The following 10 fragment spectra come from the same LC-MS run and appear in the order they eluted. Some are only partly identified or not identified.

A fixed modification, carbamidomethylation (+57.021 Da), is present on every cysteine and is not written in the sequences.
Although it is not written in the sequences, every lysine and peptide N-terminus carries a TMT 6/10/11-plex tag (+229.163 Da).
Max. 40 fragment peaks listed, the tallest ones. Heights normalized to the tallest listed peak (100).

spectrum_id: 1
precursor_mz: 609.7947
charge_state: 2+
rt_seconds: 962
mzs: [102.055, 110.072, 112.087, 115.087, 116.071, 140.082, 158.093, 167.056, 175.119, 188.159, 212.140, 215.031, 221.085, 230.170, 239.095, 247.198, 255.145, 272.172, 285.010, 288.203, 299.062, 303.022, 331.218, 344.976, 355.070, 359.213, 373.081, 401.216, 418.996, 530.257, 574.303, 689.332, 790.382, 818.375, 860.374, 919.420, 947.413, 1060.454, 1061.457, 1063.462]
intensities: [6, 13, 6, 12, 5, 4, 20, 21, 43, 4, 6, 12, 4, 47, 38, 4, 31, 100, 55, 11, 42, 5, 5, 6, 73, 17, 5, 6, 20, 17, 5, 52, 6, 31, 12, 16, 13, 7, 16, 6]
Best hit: ESQDEEPR, probability 0.99
Modified residues: only the fixed ones
Chemical formula: C46[13C]4H80N13[15N]O21
Bond coverage: 6 of 7
Protein: Epidermal growth factor receptor kinase substrate 8-like protein 2 (Eps8l2, Q99K30)
Protein's organism: Mus musculus
Peak assignments: 272.172 -> y2, 689.332 -> b4, 230.170 -> intact tag, 175.119 -> y1, 818.375 -> b5, 255.145 -> y2-17, 158.093 -> y1-17, 530.257 -> y4, 359.213 -> b1, 919.420 -> a6, 947.413 -> b6, 860.374 -> y7, 112.087 -> immonium R-17, 102.055 -> immonium E, 790.382 -> a5, 401.216 -> y3, 331.218 -> a1, 574.303 -> b3

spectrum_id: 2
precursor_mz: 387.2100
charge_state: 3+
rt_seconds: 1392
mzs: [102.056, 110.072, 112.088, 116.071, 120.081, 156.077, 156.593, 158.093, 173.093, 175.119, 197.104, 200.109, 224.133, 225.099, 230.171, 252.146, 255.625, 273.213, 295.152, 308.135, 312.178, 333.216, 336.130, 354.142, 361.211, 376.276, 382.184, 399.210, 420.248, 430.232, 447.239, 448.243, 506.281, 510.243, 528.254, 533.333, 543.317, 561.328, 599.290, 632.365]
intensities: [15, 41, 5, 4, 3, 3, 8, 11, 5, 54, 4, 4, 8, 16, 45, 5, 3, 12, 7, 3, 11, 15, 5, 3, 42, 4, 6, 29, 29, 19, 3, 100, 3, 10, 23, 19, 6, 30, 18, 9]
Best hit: MSLAESHR, probability 0.99
Modified residues: only the fixed ones
Chemical formula: C45[13C]4H83N14[15N]O15S
Bond coverage: 7 of 7
Protein: Proline-rich protein 33 (Prr33, Q8C494)
Protein's organism: Mus musculus
Peak assignments: 448.243 -> b2, 175.119 -> y1, 230.171 -> intact tag, 361.211 -> b1, 110.072 -> immonium H, 561.328 -> b3, 399.210 -> y3, 420.248 -> a2, 528.254 -> y4, 430.232 -> b2-18, 533.333 -> a3, 599.290 -> y5, 225.099 -> internal-SH, 102.056 -> immonium E, 333.216 -> a1, 158.093 -> y1-17, 312.178 -> y2, 510.243 -> y4-18, 632.365 -> b4, 156.593 -> y2^2, 295.152 -> y2-17, 382.184 -> y3-17, 543.317 -> b3-18, 112.088 -> immonium R-17, 336.130 -> internal-ESH-18, 200.109 -> y3^2, 197.104 -> internal-SH-28, 354.142 -> internal-ESH, 255.625 -> y4-18^2

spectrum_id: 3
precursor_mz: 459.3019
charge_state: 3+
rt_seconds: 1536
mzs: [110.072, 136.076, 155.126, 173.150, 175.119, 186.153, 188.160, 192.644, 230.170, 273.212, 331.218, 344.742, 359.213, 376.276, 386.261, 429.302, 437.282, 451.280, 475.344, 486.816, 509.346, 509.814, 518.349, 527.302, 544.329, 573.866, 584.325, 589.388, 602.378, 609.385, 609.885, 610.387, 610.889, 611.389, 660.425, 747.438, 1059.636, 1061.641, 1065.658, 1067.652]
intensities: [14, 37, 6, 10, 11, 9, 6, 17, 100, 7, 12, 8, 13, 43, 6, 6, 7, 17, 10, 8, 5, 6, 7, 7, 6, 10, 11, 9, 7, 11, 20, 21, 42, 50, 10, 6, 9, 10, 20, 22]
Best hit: EKAAAAK, probability 0.99
Modified residues: only the fixed ones
Chemical formula: C53[13C]12H113N12[15N]3O16
Bond coverage: 5 of 6
Protein: Lysine-specific demethylase 5A (Kdm5a, Q3UXZ9)
Protein's organism: Mus musculus
Peak assignments: 230.170 -> intact tag, 376.276 -> y1, 359.213 -> b1, 331.218 -> a1, 660.425 -> y5, 589.388 -> y4, 518.349 -> y3, 429.302 -> y2-18, 509.346 -> y6^2

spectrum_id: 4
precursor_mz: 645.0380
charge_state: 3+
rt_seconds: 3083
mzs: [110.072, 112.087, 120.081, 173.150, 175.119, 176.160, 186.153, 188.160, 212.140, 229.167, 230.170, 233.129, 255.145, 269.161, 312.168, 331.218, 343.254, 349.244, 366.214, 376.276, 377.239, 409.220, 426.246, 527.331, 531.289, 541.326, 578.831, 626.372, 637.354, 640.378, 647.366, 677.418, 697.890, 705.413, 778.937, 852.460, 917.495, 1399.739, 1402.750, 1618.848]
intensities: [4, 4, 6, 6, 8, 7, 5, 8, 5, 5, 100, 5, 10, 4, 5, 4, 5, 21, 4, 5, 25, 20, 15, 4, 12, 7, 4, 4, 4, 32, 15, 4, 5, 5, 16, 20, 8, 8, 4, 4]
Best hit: FPYSKPDTLPGPR, probability 0.99
Modified residues: only the fixed ones
Chemical formula: C85[13C]8H143N19[15N]2O23
Bond coverage: 7 of 12
Protein: Actin-binding LIM protein 2 (Ablim2, Q8BL65)
Protein's organism: Mus musculus
Peak assignments: 230.170 -> intact tag, 640.378 -> y6, 377.239 -> b1, 349.244 -> a1, 409.220 -> y4-17, 852.460 -> y8, 778.937 -> y12^2, 426.246 -> y4, 647.366 -> b7^2, 255.145 -> y2-17, 917.495 -> internal-PYSKPD, 175.119 -> y1, 541.326 -> b5^2, 120.081 -> immonium F, 705.413 -> internal-PYSK, 312.168 -> y3-17, 697.890 -> b8^2, 637.354 -> b3, 112.087 -> immonium R-17

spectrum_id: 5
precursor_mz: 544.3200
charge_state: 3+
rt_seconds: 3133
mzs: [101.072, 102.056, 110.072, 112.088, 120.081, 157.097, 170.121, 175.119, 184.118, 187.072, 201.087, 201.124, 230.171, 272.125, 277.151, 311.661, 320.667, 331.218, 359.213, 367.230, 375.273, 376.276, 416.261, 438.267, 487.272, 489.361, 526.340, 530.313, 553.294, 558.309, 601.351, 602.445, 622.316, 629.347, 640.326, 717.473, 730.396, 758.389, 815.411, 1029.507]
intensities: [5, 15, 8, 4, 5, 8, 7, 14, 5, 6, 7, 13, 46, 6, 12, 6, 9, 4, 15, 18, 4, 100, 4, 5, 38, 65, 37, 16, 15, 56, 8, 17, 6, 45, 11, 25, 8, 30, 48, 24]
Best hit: EQAAEGVDLIK, probability 0.99
Modified residues: only the fixed ones
Chemical formula: C66[13C]8H125N15[15N]2O23
Bond coverage: 10 of 10
Protein: Small ribosomal subunit protein mS22 (Mrps22, Q9CXW2)
Protein's organism: Mus musculus
Peak assignments: 376.276 -> y1, 489.361 -> y2, 558.309 -> b3, 815.411 -> b6, 230.171 -> intact tag, 629.347 -> b4, 487.272 -> b2, 758.389 -> b5, 717.473 -> y4, 1029.507 -> b8, 602.445 -> y3, 530.313 -> a3, 359.213 -> b1, 102.056 -> immonium E, 601.351 -> a4, 730.396 -> a5, 157.097 -> internal-GV, 201.087 -> internal-AE, 187.072 -> internal-EG, 272.125 -> internal-AAE, 101.072 -> immonium Q, 331.218 -> a1

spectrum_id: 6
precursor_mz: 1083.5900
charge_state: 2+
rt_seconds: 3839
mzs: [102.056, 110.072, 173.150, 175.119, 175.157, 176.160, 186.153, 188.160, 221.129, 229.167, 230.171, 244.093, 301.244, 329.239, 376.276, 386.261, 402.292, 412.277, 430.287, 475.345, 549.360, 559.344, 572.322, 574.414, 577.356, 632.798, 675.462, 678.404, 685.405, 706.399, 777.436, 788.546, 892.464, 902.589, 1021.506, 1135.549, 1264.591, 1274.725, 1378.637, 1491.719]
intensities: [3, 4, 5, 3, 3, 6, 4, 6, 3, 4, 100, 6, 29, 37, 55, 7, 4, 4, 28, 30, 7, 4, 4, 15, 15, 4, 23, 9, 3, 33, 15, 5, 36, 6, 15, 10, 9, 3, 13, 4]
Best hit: VTFEADENENITVVK, probability 0.99
Modified residues: only the fixed ones
Chemical formula: C90[13C]8H158N20[15N]2O32
Bond coverage: 14 of 14
Protein: MICOS complex subunit Mic19 (Chchd3, Q9CRB9)
Protein's organism: Mus musculus
Peak assignments: 230.171 -> intact tag, 376.276 -> y1, 329.239 -> b1, 892.464 -> b6, 706.399 -> b4, 475.345 -> y2, 301.244 -> a1, 430.287 -> b2, 675.462 -> y4, 574.414 -> y3, 1021.506 -> b7, 577.356 -> b3, 777.436 -> b5, 1378.637 -> b10, 1135.549 -> b8, 678.404 -> a4, 1264.591 -> b9, 549.360 -> a3, 902.589 -> y6, 244.093 -> internal-EN, 788.546 -> y5, 402.292 -> a2, 559.344 -> b3-18, 412.277 -> b2-18, 1491.719 -> b11, 1274.725 -> y9, 102.056 -> immonium E

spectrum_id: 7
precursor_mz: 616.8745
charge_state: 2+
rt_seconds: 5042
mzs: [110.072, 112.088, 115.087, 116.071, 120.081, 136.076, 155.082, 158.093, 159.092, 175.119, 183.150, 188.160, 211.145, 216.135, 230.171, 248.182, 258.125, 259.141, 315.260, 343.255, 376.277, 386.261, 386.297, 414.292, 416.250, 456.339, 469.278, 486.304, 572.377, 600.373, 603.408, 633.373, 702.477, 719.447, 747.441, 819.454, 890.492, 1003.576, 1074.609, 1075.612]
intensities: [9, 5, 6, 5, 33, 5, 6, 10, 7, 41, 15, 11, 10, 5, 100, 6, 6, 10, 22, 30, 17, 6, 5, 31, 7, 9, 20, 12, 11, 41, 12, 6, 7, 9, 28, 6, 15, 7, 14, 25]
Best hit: LAWFPLTR, probability 0.99
Modified residues: only the fixed ones
Chemical formula: C58[13C]4H94N13[15N]O12
Bond coverage: 5 of 7
Protein: Dysferlin (Dysf, Q9ESD7)
Protein's organism: Mus musculus
Peak assignments: 230.171 -> intact tag, 600.373 -> b3, 175.119 -> y1, 120.081 -> immonium F, 414.292 -> b2, 343.255 -> b1, 747.441 -> b4, 315.260 -> a1, 469.278 -> y4-17, 890.492 -> y7, 183.150 -> internal-PL-28, 486.304 -> y4, 572.377 -> a3, 259.141 -> y2-17, 158.093 -> y1-17, 211.145 -> internal-PL, 719.447 -> a4, 159.092 -> immonium W, 633.373 -> y5, 819.454 -> y6, 258.125 -> internal-AW, 112.088 -> immonium R-17, 386.297 -> a2

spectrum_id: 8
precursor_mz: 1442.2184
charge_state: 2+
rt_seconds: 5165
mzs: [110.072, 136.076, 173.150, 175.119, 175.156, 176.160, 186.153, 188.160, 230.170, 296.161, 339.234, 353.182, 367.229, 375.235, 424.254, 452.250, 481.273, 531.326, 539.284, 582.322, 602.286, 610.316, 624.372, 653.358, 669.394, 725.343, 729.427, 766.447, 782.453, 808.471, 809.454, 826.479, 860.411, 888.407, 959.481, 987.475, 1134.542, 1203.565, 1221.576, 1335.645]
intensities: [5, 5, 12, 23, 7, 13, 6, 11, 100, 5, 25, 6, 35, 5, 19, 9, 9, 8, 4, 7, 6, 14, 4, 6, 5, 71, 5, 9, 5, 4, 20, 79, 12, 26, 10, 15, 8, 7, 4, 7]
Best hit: HGGEDYVFSLLTGYCEPPTGVSLR, probability 0.99
Modified residues: only the fixed ones
Chemical formula: C126[13C]4H196N31[15N]O40S
Bond coverage: 15 of 23
Protein: Cytochrome c1, heme protein, mitochondrial (Cyc1, Q9D0M3)
Protein's organism: Mus musculus
Peak assignments: 230.170 -> intact tag, 826.479 -> y8, 725.343 -> b5, 367.229 -> b1, 888.407 -> b6, 339.234 -> a1, 175.119 -> y1, 809.454 -> y8-17, 424.254 -> b2, 987.475 -> b7, 610.316 -> b4, 860.411 -> a6, 959.481 -> a7, 481.273 -> b3, 452.250 -> internal-PPTGV, 1134.542 -> b8, 531.326 -> y5, 582.322 -> a4, 1335.645 -> y12, 1203.565 -> b9-18, 353.182 -> internal-PPTG, 729.427 -> y7, 375.235 -> y3, 136.076 -> immonium Y, 110.072 -> immonium H, 296.161 -> internal-PPT, 1221.576 -> b9, 808.471 -> y8-18, 539.284 -> internal-PPTGVS

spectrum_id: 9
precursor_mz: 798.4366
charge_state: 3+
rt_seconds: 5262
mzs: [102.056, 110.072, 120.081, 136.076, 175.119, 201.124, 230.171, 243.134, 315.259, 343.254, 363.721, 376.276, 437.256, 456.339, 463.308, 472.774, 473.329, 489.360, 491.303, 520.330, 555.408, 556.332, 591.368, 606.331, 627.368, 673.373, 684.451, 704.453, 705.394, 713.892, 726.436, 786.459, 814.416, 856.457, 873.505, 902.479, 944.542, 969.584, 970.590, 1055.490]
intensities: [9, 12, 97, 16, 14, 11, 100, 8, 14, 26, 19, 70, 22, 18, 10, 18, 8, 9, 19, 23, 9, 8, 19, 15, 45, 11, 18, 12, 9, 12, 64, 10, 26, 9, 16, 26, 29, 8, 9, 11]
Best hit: TGPAAVFALEGALGGM[Oxidation]VDDK, probability 0.90
Modified residues: oxidation on M16
Chemical formula: C100[13C]8H175N23[15N]2O33S
Bond coverage: 9 of 19
Protein: Dysferlin (Dysf, Q9ESD7)
Protein's organism: Mus musculus
Peak assignments: 230.171 -> intact tag, 120.081 -> immonium F, 376.276 -> y1, 726.436 -> b6, 627.368 -> b5, 944.542 -> b8, 902.479 -> y7-64, 491.303 -> y2, 873.505 -> b7, 606.331 -> y3, 102.056 -> immonium E, 705.394 -> y4, 556.332 -> b4, 243.134 -> internal-LE

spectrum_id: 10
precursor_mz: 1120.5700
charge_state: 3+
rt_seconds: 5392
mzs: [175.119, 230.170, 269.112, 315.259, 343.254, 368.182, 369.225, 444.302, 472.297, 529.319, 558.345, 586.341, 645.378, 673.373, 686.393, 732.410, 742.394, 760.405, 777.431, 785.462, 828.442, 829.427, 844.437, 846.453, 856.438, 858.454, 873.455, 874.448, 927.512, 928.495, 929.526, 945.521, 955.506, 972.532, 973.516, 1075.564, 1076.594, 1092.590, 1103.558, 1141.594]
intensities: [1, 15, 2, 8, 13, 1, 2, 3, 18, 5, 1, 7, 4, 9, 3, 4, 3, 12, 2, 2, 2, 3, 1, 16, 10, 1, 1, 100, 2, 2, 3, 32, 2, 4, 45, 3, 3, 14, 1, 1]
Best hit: LDLDVPDSGPPVFAPLSDISEDQPQEPPR, probability 0.60 or another sequence or form, probability 0.40
Peak assignments: 230.170 -> intact tag, 343.254 -> b1, 315.259 -> a1, 686.393 -> b4, 785.462 -> b5, 369.225 -> y3, 175.119 -> y1, 1141.594 -> b9

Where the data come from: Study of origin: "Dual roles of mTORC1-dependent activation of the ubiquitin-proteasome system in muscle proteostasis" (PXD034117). The sample derives from Mus musculus. Conditions of this sample: material: skeletal muscle. The protein sample was treated with trypsin for digestion. Data were collected on Q Exactive HF.